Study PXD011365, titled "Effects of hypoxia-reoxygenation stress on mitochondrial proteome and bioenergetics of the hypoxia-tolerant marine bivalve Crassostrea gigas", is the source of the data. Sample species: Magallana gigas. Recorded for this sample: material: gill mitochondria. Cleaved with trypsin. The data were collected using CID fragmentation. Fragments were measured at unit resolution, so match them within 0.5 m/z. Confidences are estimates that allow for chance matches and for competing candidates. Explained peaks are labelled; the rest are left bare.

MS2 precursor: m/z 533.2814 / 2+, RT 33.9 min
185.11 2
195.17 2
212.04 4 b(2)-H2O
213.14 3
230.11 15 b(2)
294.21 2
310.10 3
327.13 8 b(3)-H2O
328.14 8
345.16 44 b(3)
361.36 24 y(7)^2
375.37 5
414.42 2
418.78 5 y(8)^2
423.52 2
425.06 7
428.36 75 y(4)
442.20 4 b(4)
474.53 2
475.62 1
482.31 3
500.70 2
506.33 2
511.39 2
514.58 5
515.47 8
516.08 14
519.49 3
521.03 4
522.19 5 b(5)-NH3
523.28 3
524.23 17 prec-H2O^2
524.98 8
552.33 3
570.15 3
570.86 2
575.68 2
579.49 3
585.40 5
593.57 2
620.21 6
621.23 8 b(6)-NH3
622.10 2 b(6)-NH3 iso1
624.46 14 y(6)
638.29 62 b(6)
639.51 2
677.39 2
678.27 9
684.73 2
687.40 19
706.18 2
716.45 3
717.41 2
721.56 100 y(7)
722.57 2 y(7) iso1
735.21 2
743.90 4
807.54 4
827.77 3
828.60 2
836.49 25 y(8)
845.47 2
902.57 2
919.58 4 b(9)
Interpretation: DNDPPVPLAK
Confidence in the match: 99%
Error: -1.9 ppm
Share of listed intensity explained: 70%
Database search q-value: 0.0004
Neutral mass: 1064.548 Da